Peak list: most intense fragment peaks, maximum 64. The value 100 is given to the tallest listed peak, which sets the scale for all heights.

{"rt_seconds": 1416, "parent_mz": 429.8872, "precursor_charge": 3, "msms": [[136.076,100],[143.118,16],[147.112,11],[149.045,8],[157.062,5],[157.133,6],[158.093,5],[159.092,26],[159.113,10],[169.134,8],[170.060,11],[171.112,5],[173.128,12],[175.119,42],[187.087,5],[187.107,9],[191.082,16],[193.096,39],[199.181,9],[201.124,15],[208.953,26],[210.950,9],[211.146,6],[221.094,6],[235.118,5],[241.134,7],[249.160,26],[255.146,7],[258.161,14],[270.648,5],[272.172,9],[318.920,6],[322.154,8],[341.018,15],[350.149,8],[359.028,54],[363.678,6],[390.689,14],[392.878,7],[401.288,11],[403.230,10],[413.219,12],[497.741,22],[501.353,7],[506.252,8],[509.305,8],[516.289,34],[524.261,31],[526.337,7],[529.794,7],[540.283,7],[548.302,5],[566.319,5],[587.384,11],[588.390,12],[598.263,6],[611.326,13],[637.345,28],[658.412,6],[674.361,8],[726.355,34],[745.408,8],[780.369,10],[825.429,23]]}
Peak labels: {"y1 +R": 175.12, "y3 +LD": 403.23, "y4 +H": 540.28, "y4(2+)": 270.65, "y5 +A": 611.33, "y6 +D": 726.36, "y6(2+)": 363.68, "y7 +V": 825.43, "y7(2+)": 413.22, "y8(2+) +W": 506.25, "y1-NH3": 158.09, "y8-NH3(2+)": 497.74, "a2": 249.16, "imm Y": 136.08, "imm W": 159.09}
Match: IYWVDAHLDR
Estimated probability: 99%
PTMs: none
Elemental formula: C60H86N16O16
Calculated mass: 1286.6408 Da
Matched intensity: 36%
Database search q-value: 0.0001
Stretches of unproven order: I1-Y2, L8-D9

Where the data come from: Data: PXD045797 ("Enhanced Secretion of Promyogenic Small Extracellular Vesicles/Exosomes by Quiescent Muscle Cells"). Sample: Mus musculus. Recorded for this sample: strain: C2C12A2 myoblast subclone; material: small extracellular vesicles (exosomes) from culture supernatant; extract: ultracentrifugation exosome pellet, SDS-PAGE in-gel trypsin digest. Cleavage enzyme: trypsin. Mass spectrometer: Orbitrap Exploris 240. Fragmentation method: HCD.